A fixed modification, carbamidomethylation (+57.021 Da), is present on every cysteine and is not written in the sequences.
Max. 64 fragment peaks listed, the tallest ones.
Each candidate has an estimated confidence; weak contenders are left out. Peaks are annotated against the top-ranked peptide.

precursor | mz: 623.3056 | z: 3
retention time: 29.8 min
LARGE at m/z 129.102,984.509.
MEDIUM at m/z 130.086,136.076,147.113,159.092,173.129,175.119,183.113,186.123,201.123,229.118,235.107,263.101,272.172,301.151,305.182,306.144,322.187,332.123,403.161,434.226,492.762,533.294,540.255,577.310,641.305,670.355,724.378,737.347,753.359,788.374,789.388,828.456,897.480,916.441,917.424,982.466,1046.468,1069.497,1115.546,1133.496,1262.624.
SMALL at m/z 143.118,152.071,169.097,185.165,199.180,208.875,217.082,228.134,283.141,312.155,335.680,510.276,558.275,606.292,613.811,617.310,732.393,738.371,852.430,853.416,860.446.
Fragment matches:
mz,ion
129.102,y1-H2O
130.086,y1-NH3
147.113,y1
169.097,b2-NH3
186.123,b2
228.134,internal GGI
283.141,b3-H2O
301.151,b3
305.182,y3
306.144,internal FSA
335.680,y6++
434.226,y4
533.294,y5
558.275,y11++
606.292,b6
617.310,parent-H2O+++
670.355,y6
753.359,b7
897.480,y9
1115.546,y11
1262.624,y12
Putative IDs:
  GKDFSAFM(ox)AGGIHVEGTK (very strong)
Mods: oxidation on M8 | Error: +0.8 ppm | Share of listed intensity explained: 37% | Neutral mass: 1866.895 Da | Order not fixed by the main ion series: G1-K2, F4-A6, M8-A9, G10-I12, G16-T17

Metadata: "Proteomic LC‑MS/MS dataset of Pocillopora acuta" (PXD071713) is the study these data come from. Source organism: Pocillopora acuta. Conditions of this sample: material: whole larvae (pool of 10); time: stage 4 settler. Protease used: trypsin. Fragment spectra were generated by HCD and measured on Q Exactive HF.